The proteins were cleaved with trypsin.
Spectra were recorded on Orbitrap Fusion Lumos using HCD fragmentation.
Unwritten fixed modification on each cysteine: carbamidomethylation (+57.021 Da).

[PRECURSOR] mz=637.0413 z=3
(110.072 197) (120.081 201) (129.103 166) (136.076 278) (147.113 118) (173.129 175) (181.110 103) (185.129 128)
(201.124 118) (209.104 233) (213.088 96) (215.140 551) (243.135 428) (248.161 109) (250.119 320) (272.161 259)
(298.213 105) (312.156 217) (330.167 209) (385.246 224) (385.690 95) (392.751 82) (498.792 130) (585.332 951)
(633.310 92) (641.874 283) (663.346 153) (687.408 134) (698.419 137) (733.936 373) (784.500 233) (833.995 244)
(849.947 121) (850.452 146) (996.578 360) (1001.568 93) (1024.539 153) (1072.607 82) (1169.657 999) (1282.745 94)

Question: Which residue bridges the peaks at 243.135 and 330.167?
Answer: The gap equals 87.032 and corresponds to serine (S), which has a residue mass of 87.032.

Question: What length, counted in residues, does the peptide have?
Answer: Peptide length = 19 residues.

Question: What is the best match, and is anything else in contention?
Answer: LESIALLPAGDKGPLSVTK (confidence 99%)

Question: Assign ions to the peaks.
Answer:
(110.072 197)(?) (120.081 201)(?) (129.103 166)(y1-H2O) (136.076 278)(?) (147.113 118)(y1) (173.129 175)(int. SI-CO) (181.110 103)(?) (185.129 128)(int. IA)
(201.124 118)(int. SI) (209.104 233)(?) (213.088 96)(?) (215.140 551)(a2) (243.135 428)(b2) (248.161 109)(y2) (250.119 320)(?) (272.161 259)(int. SIA)
(298.213 105)(int. IAL) (312.156 217)(b3-H2O) (330.167 209)(b3) (385.246 224)(int. SIAL) (385.690 95)(?) (392.751 82)(?) (498.792 130)(?) (585.332 951)(y12 2+)
(633.310 92)(?) (641.874 283)(y13 2+) (663.346 153)(?) (687.408 134)(?) (698.419 137)(y14 2+) (733.936 373)(y15 2+) (784.500 233)(?) (833.995 244)(y17 2+)
(849.947 121)(?) (850.452 146)(?) (996.578 360)(?) (1001.568 93)(y10) (1024.539 153)(?) (1072.607 82)(y11) (1169.657 999)(y12) (1282.745 94)(y13)